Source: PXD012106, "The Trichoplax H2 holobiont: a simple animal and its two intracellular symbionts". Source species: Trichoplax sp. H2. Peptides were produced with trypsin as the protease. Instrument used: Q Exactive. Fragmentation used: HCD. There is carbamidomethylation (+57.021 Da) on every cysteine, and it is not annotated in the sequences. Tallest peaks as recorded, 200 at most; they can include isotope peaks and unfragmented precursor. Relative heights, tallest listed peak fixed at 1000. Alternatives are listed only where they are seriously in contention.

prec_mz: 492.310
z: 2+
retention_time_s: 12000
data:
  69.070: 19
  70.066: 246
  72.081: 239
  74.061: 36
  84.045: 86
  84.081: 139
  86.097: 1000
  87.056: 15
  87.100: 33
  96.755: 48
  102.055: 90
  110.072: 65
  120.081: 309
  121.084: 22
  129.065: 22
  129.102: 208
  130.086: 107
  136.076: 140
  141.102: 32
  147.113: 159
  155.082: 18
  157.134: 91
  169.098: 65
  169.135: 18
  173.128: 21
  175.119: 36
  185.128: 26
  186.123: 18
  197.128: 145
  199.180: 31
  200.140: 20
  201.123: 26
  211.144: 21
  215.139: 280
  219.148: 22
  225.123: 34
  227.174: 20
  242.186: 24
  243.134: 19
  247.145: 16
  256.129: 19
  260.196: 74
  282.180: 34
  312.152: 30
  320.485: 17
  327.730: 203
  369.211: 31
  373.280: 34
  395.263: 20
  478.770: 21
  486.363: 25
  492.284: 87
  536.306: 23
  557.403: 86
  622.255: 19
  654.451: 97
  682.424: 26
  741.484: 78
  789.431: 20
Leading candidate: EISPALLIK (confidence 0.99)
Mods: none; Intensity explained: 71%; Backbone bonds with an ion: 7 of 8; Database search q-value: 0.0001; Order not shown by the fragments: E1-I2
Ions assigned:
  147.113 y1
  260.196 y2
  373.280 y3
  486.363 y4
  557.403 y5
  654.451 y6
  327.730 y6++
  741.484 y7
  243.134 b2
  129.102 y1-H2O
  130.086 y1-NH3
  242.186 y2-H2O
  225.123 b2-H2O
  312.152 b3-H2O
  102.055 a1
  215.139 a2
  141.102 internal PA-CO
  157.134 internal AL-CO
  169.098 internal PA
  173.128 internal IS-CO
  185.128 internal AL
  199.180 internal LL-CO
  201.123 internal IS
  227.174 internal LL
  256.129 internal SPA
  282.180 internal PAL
  369.211 internal ISPA
  395.263 internal PALL
  70.066 Imm-P
  84.045 Imm-E-H2O
  84.081 Imm-K-NH3
  86.097 Imm-L/I
  87.100 Imm-L/I isotope